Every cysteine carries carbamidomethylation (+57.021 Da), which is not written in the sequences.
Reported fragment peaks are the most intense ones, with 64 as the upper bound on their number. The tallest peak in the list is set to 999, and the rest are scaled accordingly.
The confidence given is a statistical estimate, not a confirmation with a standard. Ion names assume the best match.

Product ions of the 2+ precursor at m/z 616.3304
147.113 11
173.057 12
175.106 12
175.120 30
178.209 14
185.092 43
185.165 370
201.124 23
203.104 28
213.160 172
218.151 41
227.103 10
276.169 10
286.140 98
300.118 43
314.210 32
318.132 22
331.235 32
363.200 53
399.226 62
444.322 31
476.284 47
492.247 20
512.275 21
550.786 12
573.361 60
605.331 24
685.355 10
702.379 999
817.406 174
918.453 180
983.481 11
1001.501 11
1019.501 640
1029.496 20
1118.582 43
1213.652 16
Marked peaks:
175.120  y1 +R
276.169  y2 +T
363.200  y3 +S
476.284  y4 +I
605.331  y5 +E
702.379  y6 +P
817.406  y7 +D
918.453  y8 +T
1019.501  y9 +T
1118.582  y10 +V
213.160  b2 +LV
314.210  b3 +T
685.355  y6-NH3
1001.501  y9-H2O
550.786  y10-H2O++
512.275  b5-H2O
185.165  a2
185.092  internal TT-H2O
201.124  internal VT
203.104  internal TT
227.103  internal PE
300.118  internal TTD-H2O
318.132  internal TTD
Matches:
  LVTTDPEISTR | 0.99
Intensity explained: 87% | Residues whose order the peaks leave open: none

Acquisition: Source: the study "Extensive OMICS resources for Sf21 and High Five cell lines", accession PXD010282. Organisms in this study: Spodoptera frugiperda and Trichoplusia ni. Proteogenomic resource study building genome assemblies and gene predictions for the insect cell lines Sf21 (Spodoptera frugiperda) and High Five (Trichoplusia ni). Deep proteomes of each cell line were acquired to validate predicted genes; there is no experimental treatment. Experimental condition: strain: High Five; material: cells; extract: tryptic peptides, high pH reversed-phase prefractionated; method: MaxQuant Andromeda peak list, HCD FTMS. Digested with trypsin. Charge deconvolution was applied to those fragments whose charge was readable.